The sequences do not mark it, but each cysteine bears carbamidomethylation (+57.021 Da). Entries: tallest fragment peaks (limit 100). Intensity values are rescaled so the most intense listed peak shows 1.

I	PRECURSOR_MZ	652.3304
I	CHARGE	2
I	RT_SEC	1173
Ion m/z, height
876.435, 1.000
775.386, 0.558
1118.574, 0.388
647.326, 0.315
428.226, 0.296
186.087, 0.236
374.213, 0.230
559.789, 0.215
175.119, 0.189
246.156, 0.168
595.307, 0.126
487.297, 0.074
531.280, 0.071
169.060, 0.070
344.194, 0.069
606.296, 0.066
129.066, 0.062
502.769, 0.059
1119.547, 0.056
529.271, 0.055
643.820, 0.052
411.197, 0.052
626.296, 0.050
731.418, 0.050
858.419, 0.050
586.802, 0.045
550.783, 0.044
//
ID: GQK(gg)TQCLQAR [confident, 99%]
Modifications: a diglycine remnant of ubiquitin on K3
Formula: C51H90N20O18S
Error: -0.0 ppm
Assigned peaks: 169.06 b2-NH3 | 175.12 y1 | 186.09 b2 | 246.16 y2 | 344.19 int(K(gg)T) | 374.21 y3 | 411.20 b3-NH3 | 428.23 b3 | 487.30 y4 | 529.27 b4 | 550.78 y8-H2O 2+ | 559.79 y8 2+ | 643.82 precursor-NH3 2+ | 647.33 y5 | 775.39 y6 | 858.42 y7-H2O | 876.44 y7 | 1118.57 y8

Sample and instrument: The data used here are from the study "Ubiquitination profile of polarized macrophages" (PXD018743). Organism of origin: Mus musculus. Conditions of this sample: material: macrophages; treatment: vehicle (PBS); extract: K-ε-GG ubiquitin remnant peptide enrichment. Digestion was done with trypsin. The peptide ions were fragmented by HCD; the mass spectrometer was Q Exactive.